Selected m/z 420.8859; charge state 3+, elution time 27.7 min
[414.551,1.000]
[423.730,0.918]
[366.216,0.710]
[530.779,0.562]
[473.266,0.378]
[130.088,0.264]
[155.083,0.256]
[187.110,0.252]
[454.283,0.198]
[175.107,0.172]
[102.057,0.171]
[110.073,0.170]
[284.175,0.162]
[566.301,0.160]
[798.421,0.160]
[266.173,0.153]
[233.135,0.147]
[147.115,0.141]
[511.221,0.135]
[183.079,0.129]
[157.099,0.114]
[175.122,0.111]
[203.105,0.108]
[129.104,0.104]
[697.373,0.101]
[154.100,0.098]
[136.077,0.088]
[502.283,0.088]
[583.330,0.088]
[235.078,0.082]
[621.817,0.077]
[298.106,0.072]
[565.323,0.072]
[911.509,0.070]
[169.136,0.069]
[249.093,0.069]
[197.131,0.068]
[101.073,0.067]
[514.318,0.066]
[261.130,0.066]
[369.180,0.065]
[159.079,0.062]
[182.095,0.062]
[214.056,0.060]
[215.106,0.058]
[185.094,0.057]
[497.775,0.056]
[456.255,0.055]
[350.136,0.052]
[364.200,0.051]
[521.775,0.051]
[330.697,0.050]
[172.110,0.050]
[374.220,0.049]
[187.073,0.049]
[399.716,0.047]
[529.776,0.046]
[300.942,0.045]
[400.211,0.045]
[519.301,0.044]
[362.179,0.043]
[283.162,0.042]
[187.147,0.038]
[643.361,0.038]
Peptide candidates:
#1 TTM[Oxidation]LTNEGIHK (firm, 99%)
Elemental formula: C52H89N15O19S; Calculated monoisotopic mass: 1259.6180 Da; Precursor error: +14.2 ppm; Explained intensity: 25%; Backbone bonds with an ion: 8 of 10; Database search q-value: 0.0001; Precursor neutral mass: 1259.636 Da
What each peak is:
[414.551,1.000] = ?
[423.730,0.918] = ?
[366.216,0.710] = ?
[530.779,0.562] = ?
[473.266,0.378] = ?
[130.088,0.264] = y1-NH3
[155.083,0.256] = ?
[187.110,0.252] = ?
[454.283,0.198] = y4
[175.107,0.172] = ?
[102.057,0.171] = imm(E)
[110.073,0.170] = imm(H)
[284.175,0.162] = y2
[566.301,0.160] = y5-NH3
[798.421,0.160] = y7
[266.173,0.153] = ?
[233.135,0.147] = ?
[147.115,0.141] = y1
[511.221,0.135] = ?
[183.079,0.129] = ?
[157.099,0.114] = ?
[175.122,0.111] = ?
[203.105,0.108] = b2
[129.104,0.104] = y1-H2O
[697.373,0.101] = y6
[154.100,0.098] = ?
[136.077,0.088] = ?
[502.283,0.088] = ?
[583.330,0.088] = y5
[235.078,0.082] = ?
[621.817,0.077] = ?
[298.106,0.072] = ?
[565.323,0.072] = y5-H2O
[911.509,0.070] = y8
[169.136,0.069] = ?
[249.093,0.069] = ?
[197.131,0.068] = ?
[101.073,0.067] = ?
[514.318,0.066] = ?
[261.130,0.066] = ?
[369.180,0.065] = ?
[159.079,0.062] = ?
[182.095,0.062] = ?
[214.056,0.060] = ?
[215.106,0.058] = ?
[185.094,0.057] = b2-H2O
[497.775,0.056] = y9-CH4SO^2
[456.255,0.055] = y8^2
[350.136,0.052] = ?
[364.200,0.051] = ?
[521.775,0.051] = ?
[330.697,0.050] = ?
[172.110,0.050] = ?
[374.220,0.049] = ?
[187.073,0.049] = ?
[399.716,0.047] = y7^2
[529.776,0.046] = y9^2
[300.942,0.045] = ?
[400.211,0.045] = ?
[519.301,0.044] = ?
[362.179,0.043] = int(TM[Oxidation]L)
[283.162,0.042] = y5-H2O^2
[187.147,0.038] = ?
[643.361,0.038] = ?

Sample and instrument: Conditions of this sample: material: bacterial cells; medium: meat simulation medium; time: exponential growth phase. Digestion of the proteins employed trypsin. The instrument was Q Exactive HF-X, and the fragmentation method was HCD.